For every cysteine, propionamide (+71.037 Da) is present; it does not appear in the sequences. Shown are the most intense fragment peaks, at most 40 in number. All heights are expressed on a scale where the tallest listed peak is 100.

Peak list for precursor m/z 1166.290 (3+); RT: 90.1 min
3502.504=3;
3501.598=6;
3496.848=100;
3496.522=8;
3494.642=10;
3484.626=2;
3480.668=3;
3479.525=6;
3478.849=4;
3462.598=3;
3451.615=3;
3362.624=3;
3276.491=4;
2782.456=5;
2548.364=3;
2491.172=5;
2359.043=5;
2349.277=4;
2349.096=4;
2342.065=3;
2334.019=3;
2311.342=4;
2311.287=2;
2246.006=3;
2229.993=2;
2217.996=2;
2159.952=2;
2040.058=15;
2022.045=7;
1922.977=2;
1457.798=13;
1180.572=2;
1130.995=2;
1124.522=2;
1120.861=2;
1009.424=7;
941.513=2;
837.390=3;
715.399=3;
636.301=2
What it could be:
1) IKQESNQIGPEGGILSSTTVPLVQASFPEGALTK (confidence 60%)
Fragment assignments: 715.40 y7, 941.51 b8, 1457.80 y14, 1922.98 b19-H2O, 2022.05 b20-H2O, 2040.06 b20, 2349.28 b23, 2548.36 b25, 2782.46 b27, 3496.85 parent

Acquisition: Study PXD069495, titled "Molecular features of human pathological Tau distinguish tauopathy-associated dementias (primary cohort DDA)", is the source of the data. Organism: Homo sapiens. Digestion enzyme: trypsin. Data were collected on timsTOF Pro.